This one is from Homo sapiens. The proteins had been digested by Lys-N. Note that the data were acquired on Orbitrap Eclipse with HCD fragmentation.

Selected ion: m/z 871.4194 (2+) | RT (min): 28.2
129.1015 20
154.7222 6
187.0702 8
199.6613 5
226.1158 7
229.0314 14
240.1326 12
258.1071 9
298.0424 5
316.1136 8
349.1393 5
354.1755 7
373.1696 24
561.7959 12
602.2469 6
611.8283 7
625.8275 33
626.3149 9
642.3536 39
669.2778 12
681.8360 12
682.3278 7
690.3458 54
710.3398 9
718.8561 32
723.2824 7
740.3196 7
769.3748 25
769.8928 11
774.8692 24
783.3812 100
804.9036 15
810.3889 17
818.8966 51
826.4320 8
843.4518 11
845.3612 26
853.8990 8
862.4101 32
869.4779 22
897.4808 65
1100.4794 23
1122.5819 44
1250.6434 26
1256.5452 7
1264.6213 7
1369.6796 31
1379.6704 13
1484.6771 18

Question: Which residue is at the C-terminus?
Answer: Serine, i.e. S.

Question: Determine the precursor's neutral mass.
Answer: Neutral mass: 1740.824 Da; formula: (m/z − 1.00728) × 2.

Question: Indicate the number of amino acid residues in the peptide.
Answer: Its length is 16 residues.

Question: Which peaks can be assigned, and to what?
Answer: y8+ (845.3612), y11+ (1100.4794), y13+ (1369.6796), y14+ (1484.6771), b3+ (373.1696), b5+ (642.3536), b7+ (826.4320), b8+ (897.4808), b10+ (1122.5819), b10++ (561.7959), b11+ (1250.6434), b11++ (625.8275), b12+ (1379.6704), b12++ (690.3458), b13++ (718.8561), b14++ (783.3812), b15++ (818.8966), y6-H2O+ (602.2469), b2-H2O+ (240.1326), b12-NH3++ (681.8360), b13-NH3++ (710.3398), b14-NH3++ (774.8692), b15-NH3++ (810.3889), a8+ (869.4779), precursor-H2O++ (862.4101), int EG (187.0702), int PQ (226.1158), int QE (258.1071), int EGE (316.1136), int PQQ (354.1755), int PQQEGE (669.2778)

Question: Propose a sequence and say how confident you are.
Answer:
1) KEDLRPSAPQQEGEAS [near certain]

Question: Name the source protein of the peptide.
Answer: Gamma-synuclein (SNCG, O76070), residues 97 to 112.